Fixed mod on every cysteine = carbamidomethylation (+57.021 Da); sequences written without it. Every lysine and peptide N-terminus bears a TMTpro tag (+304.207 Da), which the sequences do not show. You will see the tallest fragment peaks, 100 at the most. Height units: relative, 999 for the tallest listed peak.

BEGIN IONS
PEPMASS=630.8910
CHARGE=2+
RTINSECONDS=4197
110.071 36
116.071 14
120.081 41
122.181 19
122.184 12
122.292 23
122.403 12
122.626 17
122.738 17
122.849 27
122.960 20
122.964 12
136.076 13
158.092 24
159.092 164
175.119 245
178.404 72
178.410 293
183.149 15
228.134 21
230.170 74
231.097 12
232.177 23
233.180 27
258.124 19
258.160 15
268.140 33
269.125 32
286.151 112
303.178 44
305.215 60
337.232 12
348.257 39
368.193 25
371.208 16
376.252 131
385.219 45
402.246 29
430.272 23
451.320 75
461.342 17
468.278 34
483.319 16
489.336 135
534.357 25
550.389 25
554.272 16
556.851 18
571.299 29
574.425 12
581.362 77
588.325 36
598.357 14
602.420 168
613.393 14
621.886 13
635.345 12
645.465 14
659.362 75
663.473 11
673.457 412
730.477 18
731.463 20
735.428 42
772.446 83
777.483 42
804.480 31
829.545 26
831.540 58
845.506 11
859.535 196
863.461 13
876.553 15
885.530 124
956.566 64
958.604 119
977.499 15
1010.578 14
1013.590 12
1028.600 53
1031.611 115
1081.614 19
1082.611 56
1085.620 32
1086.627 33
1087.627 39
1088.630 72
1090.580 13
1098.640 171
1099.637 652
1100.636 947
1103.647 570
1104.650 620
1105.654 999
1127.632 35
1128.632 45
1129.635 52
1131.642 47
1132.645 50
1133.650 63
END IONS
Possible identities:
1. ALLAWVQR: firm, 99%
Modified residues: only the fixed ones | Chemical formula: C53[13C]7H98N14[15N]2O13 | Calculated monoisotopic mass: 1259.7675 Da | Protein: Calmin (CLMN, Q96JQ2) | Order not fixed by the main ion series: none
Fragment ions:
y1-NH3 158.092
imm W 159.092
y1 175.119
y2-NH3 286.151
y2 303.178
whole tag 305.215
a1 348.257
internal LAW 371.208
b1 376.252
y3-NH3 385.219
y3 402.246
a2 461.342
b2 489.336
y4-NH3 571.299
a3 574.425
y4 588.325
b3 602.420
precursor-H2O 2+ 621.886
a4 645.465
y5 659.362
b4 673.457
y6 772.446
a5 831.540
b5 859.535
y7 885.530
b6 958.604

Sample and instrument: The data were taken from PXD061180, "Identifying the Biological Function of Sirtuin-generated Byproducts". This sample is of Homo sapiens origin. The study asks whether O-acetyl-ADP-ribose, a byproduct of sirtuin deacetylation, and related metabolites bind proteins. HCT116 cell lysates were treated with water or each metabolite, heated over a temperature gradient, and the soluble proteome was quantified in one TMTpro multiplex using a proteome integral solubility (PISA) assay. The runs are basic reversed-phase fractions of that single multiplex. Sample conditions: strain: HCT116; material: cell lysate; extract: soluble fraction after 48-58 °C heat gradient; multiplexed treatments: water control, O-acetyl-ADP-ribose, ADP-ribose, nicotinamide, NAD, AMP (1 mM each). Protease: trypsin. Fragmentation: HCD; instrument: Orbitrap Fusion Lumos.